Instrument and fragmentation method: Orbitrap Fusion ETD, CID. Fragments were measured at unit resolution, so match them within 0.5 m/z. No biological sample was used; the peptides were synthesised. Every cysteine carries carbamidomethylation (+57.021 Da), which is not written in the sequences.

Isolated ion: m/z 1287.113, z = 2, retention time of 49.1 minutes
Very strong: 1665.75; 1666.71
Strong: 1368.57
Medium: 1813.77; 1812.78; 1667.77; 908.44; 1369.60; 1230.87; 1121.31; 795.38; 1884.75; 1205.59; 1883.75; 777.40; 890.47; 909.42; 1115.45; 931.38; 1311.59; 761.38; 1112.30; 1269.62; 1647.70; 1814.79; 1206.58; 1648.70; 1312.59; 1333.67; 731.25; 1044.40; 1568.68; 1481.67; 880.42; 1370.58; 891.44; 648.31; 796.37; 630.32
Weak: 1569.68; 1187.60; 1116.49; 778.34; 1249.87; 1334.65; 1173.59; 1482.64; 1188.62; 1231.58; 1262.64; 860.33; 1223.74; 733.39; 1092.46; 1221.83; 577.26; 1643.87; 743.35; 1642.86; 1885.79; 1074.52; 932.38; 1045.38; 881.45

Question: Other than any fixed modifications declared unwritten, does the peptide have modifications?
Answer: None.

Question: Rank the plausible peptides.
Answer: {"IPGTSAYAFPSLGPVALAEHTCPCG": "almost certain"}

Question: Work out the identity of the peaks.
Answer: 731.25 = y6 | 733.39 = a8 | 743.35 = b8-H2O | 761.38 = b8 | 860.33 = y7 | 880.42 = a9 | 890.47 = b9-H2O | 908.44 = b9 | 909.42 = b9 M+1 | 931.38 = y8 | 932.38 = y8 M+1 | 1044.40 = y9 | 1045.38 = y9 M+1 | 1074.52 = b11-H2O | 1092.46 = b11 | 1115.45 = y10 | 1116.49 = y10 M+1 | 1121.31 = b22++ | 1187.60 = b12-H2O | 1205.59 = b12 | 1206.58 = b12 M+1 | 1230.87 = y24++ | 1262.64 = b13 | 1311.59 = y12 | 1312.59 = y12 M+1 | 1368.57 = y13 | 1369.60 = y13 M+1 | 1481.67 = y14 | 1482.64 = y14 M+1 | 1568.68 = y15 | 1569.68 = y15 M+1 | 1642.86 = b17 | 1643.87 = b17 M+1 | 1647.70 = y16-H2O | 1648.70 = y16-H2O M+1 | 1665.75 = y16 | 1666.71 = y16 M+1 | 1812.78 = y17 | 1813.77 = y17 M+1 | 1883.75 = y18 | 1884.75 = y18 M+1

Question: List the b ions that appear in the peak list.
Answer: b8, b9, b11, b12, b13, b17 and b22.

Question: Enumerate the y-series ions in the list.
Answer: y6, y7, y8, y9, y10, y12, y13, y14, y15, y16, y17, y18 and y24.

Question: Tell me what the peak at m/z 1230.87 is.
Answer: The peak at m/z 1230.87 is the ion y24++, which here means the last 24 residues (PGTSAYAFPSLGPVALAEHTCPCG), charge 2+.